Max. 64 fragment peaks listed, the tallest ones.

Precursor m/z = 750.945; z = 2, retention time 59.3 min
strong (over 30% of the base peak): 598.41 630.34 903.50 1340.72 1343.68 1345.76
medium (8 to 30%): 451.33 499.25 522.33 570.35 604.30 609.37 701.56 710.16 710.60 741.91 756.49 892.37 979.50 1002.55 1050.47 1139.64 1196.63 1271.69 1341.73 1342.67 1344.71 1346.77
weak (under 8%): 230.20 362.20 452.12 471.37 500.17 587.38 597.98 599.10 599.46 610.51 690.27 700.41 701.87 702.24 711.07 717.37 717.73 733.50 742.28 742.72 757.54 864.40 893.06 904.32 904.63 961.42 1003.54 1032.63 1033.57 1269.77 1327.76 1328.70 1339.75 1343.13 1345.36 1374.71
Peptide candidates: {"[+304.2071]-GHVFFSAK[+304.2071]": 0.99}
Mods: a TMTpro tag on the N-terminus and a TMTpro tag on K8
Formula: C59[13C]14H111N13[15N]4O16
Calculated monoisotopic mass: 1499.8746 Da
Cleavages seen: 7 of 7
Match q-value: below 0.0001
Source protein: Glycoside hydrolase (KY5_1385c, A0A291Q4G2)
Organism: Streptomyces formicae
Observed mass: 1499.875 Da
Annotation:
- b(1), 362.20
- y(1), 451.33
- a(2), 471.37
- b(2), 499.25
- b(2) isotope, 500.17
- y(2), 522.33
- a(3), 570.35
- b(3), 598.41
- y(3), 609.37
- y(3) isotope, 610.51
- a(4), 717.37
- parent-H2O++, 741.91
- y(4), 756.49
- y(4) isotope, 757.54
- a(5), 864.40
- b(5), 892.37
- y(5), 903.50
- y(5) isotope, 904.32
- b(6)-H2O, 961.42
- b(6), 979.50
- y(6), 1002.55
- y(6) isotope, 1003.54
- b(7)-H2O, 1032.63
- b(7)-H2O isotope, 1033.57
- b(7), 1050.47
- y(7), 1139.64

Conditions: Sample from Streptomyces formicae. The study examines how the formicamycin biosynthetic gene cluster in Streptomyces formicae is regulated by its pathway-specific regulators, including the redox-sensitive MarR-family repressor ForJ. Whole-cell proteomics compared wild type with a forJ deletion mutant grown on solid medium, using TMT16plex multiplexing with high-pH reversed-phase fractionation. Conditions of this sample: material: whole-cell biomass; medium: SFM agar; time: 5 days growth. The sample was digested using trypsin. Setup: Orbitrap Eclipse, CID. Fragment m/z values are accurate only to about 0.5.